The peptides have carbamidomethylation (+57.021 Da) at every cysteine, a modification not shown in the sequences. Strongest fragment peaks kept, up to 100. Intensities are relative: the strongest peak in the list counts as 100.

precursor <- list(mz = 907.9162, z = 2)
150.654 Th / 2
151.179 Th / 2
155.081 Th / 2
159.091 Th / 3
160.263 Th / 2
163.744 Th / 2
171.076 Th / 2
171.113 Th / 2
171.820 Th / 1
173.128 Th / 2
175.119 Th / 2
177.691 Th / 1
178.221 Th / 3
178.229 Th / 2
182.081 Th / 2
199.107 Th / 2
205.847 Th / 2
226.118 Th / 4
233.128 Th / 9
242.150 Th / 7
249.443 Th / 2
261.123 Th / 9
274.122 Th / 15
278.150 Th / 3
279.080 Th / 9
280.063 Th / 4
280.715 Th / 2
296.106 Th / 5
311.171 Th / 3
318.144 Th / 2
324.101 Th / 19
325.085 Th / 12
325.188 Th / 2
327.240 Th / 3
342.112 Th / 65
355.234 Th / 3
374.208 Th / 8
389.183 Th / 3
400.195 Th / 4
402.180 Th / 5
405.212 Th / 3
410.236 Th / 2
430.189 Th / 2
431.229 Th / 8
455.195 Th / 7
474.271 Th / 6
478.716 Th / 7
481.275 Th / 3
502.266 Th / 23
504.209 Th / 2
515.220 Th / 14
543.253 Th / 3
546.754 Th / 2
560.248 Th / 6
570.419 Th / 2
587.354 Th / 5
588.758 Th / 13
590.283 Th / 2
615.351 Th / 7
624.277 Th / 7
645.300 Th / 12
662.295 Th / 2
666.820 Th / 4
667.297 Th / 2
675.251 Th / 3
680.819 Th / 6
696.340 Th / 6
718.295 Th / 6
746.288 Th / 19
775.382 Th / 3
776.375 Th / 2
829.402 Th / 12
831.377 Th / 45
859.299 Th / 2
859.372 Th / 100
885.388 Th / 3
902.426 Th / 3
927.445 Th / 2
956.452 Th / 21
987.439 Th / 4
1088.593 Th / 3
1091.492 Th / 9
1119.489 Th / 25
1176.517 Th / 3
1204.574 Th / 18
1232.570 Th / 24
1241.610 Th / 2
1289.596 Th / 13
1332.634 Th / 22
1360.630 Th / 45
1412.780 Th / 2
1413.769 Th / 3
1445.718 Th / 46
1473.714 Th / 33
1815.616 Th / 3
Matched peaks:
182.081,y1 +Y
342.112,y2 +C
455.195,y3 +I
696.340,y6 +LGA
956.452,y8 +PY
400.195,b4
515.220,b5 +D
675.251,b6 +C
746.288,b7 +A
859.372,b8 +L
430.189,b8^2+
478.716,b9^2+ +P
1119.489,b10 +Y
560.248,b10^2+
1232.570,b11 +L
1289.596,b12 +G
645.300,b12^2+
1360.630,b13 +A
680.819,b13^2+
1473.714,b14 +I
324.101,y2-H2O
718.295,a7
831.377,a8
1091.492,a10
1204.574,a11
1332.634,a13
1445.718,a14
171.113,int LG
233.128,int PY-CO
242.150,int LGA
261.123,int PY
274.122,int IC
355.234,int LGAI
374.208,int LPY
402.180,int GAIC
405.212,int YLGA
431.229,int PYLG
502.266,int PYLGA
615.351,int PYLGAI
ID: GRADDCALPYLGAICY
Probability correct: 0.99
Could also be: none close
PTMs: only the fixed ones; Elemental formula: C78H119N21O25S2; Precursor mass error: +2.8 ppm; Cleavages seen: 12 of 15; Protein match: Tubulointerstitial nephritis antigen-like (TINAGL1, Q9GZM7); Position in protein: 57-72; Species: Homo sapiens; Termini: one end was not made by the enzyme; Order not shown by the fragments: G1-D4

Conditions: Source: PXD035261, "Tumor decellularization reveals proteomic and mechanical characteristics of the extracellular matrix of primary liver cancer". The sample is from Homo sapiens. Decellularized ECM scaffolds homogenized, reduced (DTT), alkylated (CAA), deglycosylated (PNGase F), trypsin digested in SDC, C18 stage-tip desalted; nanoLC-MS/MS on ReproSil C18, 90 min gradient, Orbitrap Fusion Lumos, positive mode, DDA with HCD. The peptides come from proteins digested with trypsin. MS/MS on Orbitrap Fusion Lumos, fragmentation by HCD.